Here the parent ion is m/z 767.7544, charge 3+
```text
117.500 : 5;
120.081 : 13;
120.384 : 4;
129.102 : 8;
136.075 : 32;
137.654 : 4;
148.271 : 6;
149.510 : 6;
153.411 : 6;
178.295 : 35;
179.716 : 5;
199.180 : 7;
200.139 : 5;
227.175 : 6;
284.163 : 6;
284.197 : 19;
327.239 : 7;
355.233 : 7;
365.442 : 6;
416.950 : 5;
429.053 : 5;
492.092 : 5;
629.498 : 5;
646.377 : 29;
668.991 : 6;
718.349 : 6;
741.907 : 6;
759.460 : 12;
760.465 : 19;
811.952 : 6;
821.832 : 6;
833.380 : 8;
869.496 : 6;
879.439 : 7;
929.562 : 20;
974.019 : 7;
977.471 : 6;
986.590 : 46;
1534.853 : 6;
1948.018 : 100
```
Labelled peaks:
- 646.377: y6
- 759.460: y7
- 929.562: y9
- 986.590: y10
- 974.019: y19++
- 227.175: b2
- 284.197: b3
- 355.233: b4
- 129.102: y1-H2O
- 199.180: a2
- 327.239: a4
- 120.081: imm. F
- 136.075: imm. Y
Possible peptides: {"LIGAPPGYVGFDQGGLLTDAVIK": "probable"}
Error: -0.1 ppm | Intensity explained: 42% | Order not shown by the fragments: P5-Q13, G15-L16, T18-K23

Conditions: Cleaved with trypsin. Run on Orbitrap Fusion Lumos. Processing: isotope clusters collapsed and converted to charge 1; other peaks left as measured.